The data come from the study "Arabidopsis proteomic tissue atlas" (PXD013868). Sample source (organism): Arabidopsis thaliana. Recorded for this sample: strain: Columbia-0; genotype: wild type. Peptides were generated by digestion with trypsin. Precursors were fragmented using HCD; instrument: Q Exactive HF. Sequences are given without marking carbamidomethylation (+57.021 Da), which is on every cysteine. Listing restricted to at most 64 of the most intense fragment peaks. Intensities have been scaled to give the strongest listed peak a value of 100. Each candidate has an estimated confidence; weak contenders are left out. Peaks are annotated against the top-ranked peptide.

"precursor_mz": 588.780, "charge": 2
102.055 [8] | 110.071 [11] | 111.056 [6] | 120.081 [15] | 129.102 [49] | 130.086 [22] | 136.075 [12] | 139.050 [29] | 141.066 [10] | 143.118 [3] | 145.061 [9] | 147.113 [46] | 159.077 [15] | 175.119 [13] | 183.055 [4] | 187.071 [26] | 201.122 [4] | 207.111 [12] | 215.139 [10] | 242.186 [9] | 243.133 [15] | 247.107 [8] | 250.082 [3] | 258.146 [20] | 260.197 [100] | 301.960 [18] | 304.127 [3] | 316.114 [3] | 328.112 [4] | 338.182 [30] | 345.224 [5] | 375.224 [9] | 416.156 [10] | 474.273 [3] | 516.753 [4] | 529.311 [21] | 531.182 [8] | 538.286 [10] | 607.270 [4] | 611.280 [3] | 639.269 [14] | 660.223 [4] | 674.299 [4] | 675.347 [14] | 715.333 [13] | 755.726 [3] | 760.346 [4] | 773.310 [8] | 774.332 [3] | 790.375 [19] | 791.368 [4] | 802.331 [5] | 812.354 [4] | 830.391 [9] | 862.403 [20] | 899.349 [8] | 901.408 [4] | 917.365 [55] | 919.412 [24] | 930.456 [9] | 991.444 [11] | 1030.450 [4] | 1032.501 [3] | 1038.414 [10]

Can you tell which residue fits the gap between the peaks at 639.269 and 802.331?
The two peaks differ by 163.062; this matches tyrosine (Y), residue mass 163.063.

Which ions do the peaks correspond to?
147.113 y1 +K, 260.197 y2 +L, 375.224 y3 +D, 538.286 y4 +Y, 675.347 y5 +H, 338.182 y5^2, 790.375 y6 +D, 919.412 y7 +E, 1032.501 y8 +L, 516.753 y8^2, 145.061 b2 +SG, 258.146 b3 +L, 639.269 b6 +EDH, 802.331 b7 +Y, 917.365 b8 +D, 1030.450 b9 +L, 129.102 y1-H2O, 130.086 y1-NH3, 242.186 y2-H2O, 901.408 y7-H2O, 899.349 b8-H2O, 611.280 a6, 215.139 LE-CO internal, 243.133 LE internal, 416.156 DHY internal, 531.182 DHYD internal, 102.055 E immonium, 110.071 H immonium, 136.075 Y immonium

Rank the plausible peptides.
1. SGLEDHYDLK	0.99

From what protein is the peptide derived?
Cullin-associated NEDD8-dissociated protein 1 (CAND1, Q8L5Y6), residues 1112 to 1121; the same sequence is also encoded elsewhere (other genes: 4).

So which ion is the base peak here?
Identity of m/z 260.197: y2 - the last 2 residues (LK), charge 1+.

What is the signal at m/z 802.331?
The peak at m/z 802.331 comes from b7, that is, the first 7 residues (SGLEDHY), charge 1+.

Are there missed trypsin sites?
None.